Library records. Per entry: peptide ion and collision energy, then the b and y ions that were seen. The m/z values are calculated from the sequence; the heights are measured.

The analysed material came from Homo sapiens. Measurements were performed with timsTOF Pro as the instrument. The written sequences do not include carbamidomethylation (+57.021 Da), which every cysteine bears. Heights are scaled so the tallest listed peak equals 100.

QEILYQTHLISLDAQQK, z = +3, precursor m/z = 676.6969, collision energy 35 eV
371.193 100 b3
403.230 22 y3
474.267 27 y4
663.856 15 b11^2
691.375 12 y12^2
772.907 27 y13^2
829.449 99 y14^2
885.991 69 y15^2
950.512 29 y16^2

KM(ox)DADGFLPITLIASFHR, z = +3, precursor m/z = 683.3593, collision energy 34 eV
273.643 35 y4^2
312.178 19 y2
365.703 30 y6^2
391.163 21 b7^2
391.165 4 b3
447.705 41 b8^2
459.246 33 y3
462.202 8 b4
472.769 49 y8^2
496.231 30 b9^2
546.278 100 y4
577.229 8 b5
577.838 25 y10^2
603.297 41 b11^2
617.315 97 y5
634.250 19 b6
730.399 88 y6
781.319 21 b7
843.484 26 y7
894.403 78 b8
937.479 8 b17^2
944.531 82 y8
1057.615 17 y9
1104.539 17 b10
1154.668 20 y10
1205.587 12 b11

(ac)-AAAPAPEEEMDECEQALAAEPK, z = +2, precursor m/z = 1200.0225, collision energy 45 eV
244.166 49 y2
373.208 67 y3
444.245 100 y4
515.282 64 y5
628.366 16 y6
699.404 43 y7
827.462 61 y8
956.505 42 y9
1039.440 24 b10
1116.535 9 y10
1245.578 31 y11
1283.510 37 b12

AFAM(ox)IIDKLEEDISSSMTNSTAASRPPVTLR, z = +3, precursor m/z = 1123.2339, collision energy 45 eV
437.185 45 b4
550.269 53 b5
663.353 24 b6
682.425 20 y6
778.380 78 b7
844.941 26 y16^2
888.457 62 y17^2
906.475 50 b8
1019.559 47 b9
1046.029 50 y20^2
1110.550 40 y21^2
1175.071 54 y22^2
1231.613 10 y23^2
1265.588 27 b24^2
1295.661 73 y24^2
1353.174 47 y25^2
1409.716 100 y26^2